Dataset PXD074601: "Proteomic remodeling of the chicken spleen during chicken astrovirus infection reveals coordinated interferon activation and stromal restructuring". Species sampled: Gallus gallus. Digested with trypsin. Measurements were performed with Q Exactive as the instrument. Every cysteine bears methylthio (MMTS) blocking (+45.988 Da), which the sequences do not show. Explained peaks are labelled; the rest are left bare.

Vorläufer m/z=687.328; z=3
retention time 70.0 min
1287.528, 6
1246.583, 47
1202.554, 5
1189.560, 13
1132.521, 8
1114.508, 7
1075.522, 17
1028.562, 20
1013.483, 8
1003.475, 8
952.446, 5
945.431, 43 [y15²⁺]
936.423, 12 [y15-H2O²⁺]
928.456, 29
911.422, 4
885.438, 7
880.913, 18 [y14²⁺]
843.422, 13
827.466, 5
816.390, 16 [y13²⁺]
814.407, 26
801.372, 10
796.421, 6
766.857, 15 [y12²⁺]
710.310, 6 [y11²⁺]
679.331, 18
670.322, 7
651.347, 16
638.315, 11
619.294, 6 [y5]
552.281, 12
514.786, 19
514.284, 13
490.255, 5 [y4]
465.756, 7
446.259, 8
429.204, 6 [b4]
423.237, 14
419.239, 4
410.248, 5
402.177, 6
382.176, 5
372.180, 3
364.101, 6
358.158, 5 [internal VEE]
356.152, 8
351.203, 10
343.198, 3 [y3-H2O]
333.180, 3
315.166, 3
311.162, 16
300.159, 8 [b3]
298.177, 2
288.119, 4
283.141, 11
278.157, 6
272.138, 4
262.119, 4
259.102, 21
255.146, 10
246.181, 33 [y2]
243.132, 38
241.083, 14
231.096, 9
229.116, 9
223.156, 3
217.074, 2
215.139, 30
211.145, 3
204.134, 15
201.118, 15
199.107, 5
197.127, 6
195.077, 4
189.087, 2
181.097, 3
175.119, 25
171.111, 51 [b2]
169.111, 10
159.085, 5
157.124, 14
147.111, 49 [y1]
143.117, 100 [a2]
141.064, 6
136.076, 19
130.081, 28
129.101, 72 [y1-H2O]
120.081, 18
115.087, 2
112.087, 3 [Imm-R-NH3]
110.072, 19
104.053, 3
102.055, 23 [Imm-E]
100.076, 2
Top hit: AVEEVIREEQEEEEDVK
Chance of being right: 99%
Mods: none
Calculated monoisotopic mass: 2058.9593 Da
Matched intensity: 37%
Backbone bonds with an ion: 9 of 16
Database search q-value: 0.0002
From protein: Erythrocyte membrane protein band 4.1 like 2 (EPB41L2, A0A8V0XPT4)
Location: 970-986
Measured neutral mass: 2058.962 Da
Order not shown by the fragments: A1-V2, R7-E12, E14-D15
Likely interfering peptide: KGNFNYVEFTR (2+), giving y1 175.119, y3 423.237, y4 552.281, y5 651.347, y6 814.407, y7 928.456, b8 952.446, y8 1075.522, y9 1189.560, y10 1246.583